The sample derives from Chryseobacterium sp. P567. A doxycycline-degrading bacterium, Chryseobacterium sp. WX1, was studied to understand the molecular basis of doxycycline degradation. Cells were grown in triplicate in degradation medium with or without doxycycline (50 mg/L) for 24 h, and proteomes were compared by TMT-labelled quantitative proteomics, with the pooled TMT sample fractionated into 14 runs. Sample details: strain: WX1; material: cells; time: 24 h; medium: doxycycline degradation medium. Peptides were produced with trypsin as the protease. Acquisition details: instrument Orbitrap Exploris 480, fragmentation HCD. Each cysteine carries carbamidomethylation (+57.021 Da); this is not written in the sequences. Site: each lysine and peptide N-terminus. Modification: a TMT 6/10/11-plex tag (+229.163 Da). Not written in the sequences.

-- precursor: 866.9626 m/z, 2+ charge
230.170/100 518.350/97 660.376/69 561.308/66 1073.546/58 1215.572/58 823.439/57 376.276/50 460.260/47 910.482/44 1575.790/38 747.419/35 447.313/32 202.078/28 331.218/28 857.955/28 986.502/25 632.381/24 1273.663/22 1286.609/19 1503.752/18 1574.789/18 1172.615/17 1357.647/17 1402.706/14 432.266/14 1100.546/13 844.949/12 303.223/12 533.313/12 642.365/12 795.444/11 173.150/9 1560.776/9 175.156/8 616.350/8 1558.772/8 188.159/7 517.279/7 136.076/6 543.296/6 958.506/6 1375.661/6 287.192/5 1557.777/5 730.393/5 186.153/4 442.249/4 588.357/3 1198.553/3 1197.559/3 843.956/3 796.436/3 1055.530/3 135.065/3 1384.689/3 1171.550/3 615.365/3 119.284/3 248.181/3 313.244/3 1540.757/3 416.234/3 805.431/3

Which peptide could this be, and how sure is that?
TETVYYNDAAK
Estimated confidence: 99%

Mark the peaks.
m/z 136.076: imm. Y
m/z 230.170: tag ion
m/z 303.223: a(1)
m/z 331.218: b(1)
m/z 376.276: y(1)
m/z 432.266: a(2)
m/z 442.249: b(2)-H2O
m/z 447.313: y(2)
m/z 460.260: b(2)
m/z 518.350: y(3)
m/z 533.313: a(3)
m/z 543.296: b(3)-H2O
m/z 561.308: b(3)
m/z 615.365: y(4)-H2O
m/z 616.350: y(4)-NH3
m/z 632.381: a(4)
m/z 642.365: b(4)-H2O
m/z 660.376: b(4)
m/z 730.393: y(5)-NH3
m/z 747.419: y(5)
m/z 795.444: a(5)
m/z 805.431: b(5)-H2O
m/z 823.439: b(5)
m/z 857.955: p-H2O++
m/z 910.482: y(6)
m/z 958.506: a(6)
m/z 986.502: b(6)
m/z 1055.530: y(7)-H2O
m/z 1073.546: y(7)
m/z 1100.546: b(7)
m/z 1172.615: y(8)
m/z 1197.559: b(8)-H2O
m/z 1198.553: b(8)-NH3
m/z 1215.572: b(8)
m/z 1273.663: y(9)
m/z 1286.609: b(9)
m/z 1357.647: b(10)
m/z 1384.689: y(10)-H2O
m/z 1402.706: y(10)

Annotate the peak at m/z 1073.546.
It is y(7) at m/z 1073.546: the last 7 residues (YYNDAAK), charge 1+.

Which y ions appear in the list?
y1, y2, y3, y5, y6, y7, y8, y9 and y10.

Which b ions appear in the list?
b1, b2, b3, b4, b5, b6, b7, b8, b9 and b10.

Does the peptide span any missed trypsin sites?
No site was missed.